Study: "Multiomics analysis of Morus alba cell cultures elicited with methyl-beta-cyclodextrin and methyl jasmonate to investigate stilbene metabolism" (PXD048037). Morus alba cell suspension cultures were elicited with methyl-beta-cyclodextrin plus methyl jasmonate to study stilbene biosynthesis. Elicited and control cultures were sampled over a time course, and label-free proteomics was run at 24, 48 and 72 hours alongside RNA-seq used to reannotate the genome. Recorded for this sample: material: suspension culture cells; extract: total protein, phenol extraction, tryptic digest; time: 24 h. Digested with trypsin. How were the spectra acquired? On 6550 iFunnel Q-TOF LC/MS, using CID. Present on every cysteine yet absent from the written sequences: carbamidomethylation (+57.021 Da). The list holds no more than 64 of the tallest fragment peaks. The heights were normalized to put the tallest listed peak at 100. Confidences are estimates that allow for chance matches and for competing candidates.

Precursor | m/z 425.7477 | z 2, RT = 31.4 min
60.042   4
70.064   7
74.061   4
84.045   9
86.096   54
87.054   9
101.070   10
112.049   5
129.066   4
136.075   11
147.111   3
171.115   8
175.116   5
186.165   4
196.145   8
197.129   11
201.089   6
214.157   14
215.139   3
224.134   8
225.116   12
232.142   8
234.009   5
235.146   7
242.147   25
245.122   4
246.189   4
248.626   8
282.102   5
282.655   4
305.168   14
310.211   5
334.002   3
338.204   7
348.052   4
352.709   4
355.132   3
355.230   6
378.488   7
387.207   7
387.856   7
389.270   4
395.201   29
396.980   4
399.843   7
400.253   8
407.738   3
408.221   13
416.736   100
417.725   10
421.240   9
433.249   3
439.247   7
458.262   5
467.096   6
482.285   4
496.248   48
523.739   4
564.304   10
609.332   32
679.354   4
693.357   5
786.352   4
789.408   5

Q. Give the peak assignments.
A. 175.12 (y1), 232.14 (y2), 395.20 (y3), 496.25 (y4), 248.63 (y4^2), 609.33 (y5), 305.17 (y5^2), 242.15 (b2), 355.23 (b3), 352.71 (y6-18^2), 224.13 (b2-18), 338.20 (b3-17), 439.25 (b4-17), 101.07 (a1), 214.16 (a2), 416.74 (p-18^2), 215.14 (int(LT)), 84.05 (imm. Q-17), 86.10 (imm. L/I), 136.08 (imm. Y)

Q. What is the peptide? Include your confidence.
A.
1. QLLTYGR: 0.90

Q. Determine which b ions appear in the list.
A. b2 and b3.

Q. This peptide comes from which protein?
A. mitochondrial processing peptidase (L484_021009, W9QID6, Morus notabilis), residues 470 to 476.

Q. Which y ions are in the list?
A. y1, y2, y3, y4 and y5.